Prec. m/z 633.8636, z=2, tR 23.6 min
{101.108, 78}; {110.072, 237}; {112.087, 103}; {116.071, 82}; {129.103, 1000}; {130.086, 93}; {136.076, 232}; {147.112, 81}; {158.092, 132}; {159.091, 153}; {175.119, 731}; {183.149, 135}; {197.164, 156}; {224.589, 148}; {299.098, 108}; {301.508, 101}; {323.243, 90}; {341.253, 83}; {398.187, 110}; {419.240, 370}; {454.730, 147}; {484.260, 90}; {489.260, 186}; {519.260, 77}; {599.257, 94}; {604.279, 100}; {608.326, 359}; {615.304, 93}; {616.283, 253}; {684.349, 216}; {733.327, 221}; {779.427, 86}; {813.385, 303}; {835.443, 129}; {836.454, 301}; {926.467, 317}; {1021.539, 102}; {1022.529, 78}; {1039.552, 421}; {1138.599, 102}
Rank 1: KVLLEAEATHR
Posterior probability: 99%
PTMs: none | Molecular formula: C55H95N17O17 | Mass error: +2.7 ppm | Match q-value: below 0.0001 | Taxon: Streptomyces peucetius | Measured neutral mass: 1265.713 Da
Fragment matches:
{101.108, 78} "a1"; {110.072, 237} "imm(H)"; {112.087, 103} "imm(R-NH3)"; {116.071, 82} "?"; {129.103, 1000} "?"; {130.086, 93} "?"; {136.076, 232} "?"; {147.112, 81} "?"; {158.092, 132} "y1-NH3"; {159.091, 153} "?"; {175.119, 731} "y1"; {183.149, 135} "?"; {197.164, 156} "?"; {224.589, 148} "?"; {299.098, 108} "?"; {301.508, 101} "?"; {323.243, 90} "b3-H2O"; {341.253, 83} "b3"; {398.187, 110} "y7-H2O++"; {419.240, 370} "b8-NH3++"; {454.730, 147} "y8-H2O++"; {484.260, 90} "y4"; {489.260, 186} "?"; {519.260, 77} "?"; {599.257, 94} "?"; {604.279, 100} "?"; {608.326, 359} "?"; {615.304, 93} "?"; {616.283, 253} "?"; {684.349, 216} "y6"; {733.327, 221} "?"; {779.427, 86} "?"; {813.385, 303} "y7"; {835.443, 129} "?"; {836.454, 301} "?"; {926.467, 317} "y8"; {1021.539, 102} "y9-H2O"; {1022.529, 78} "y9-NH3"; {1039.552, 421} "y9"; {1138.599, 102} "y10"

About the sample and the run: The material is from Streptomyces peucetius subsp. caesius. Proteolysis: trypsin. Instrument: Q Exactive HF, HCD.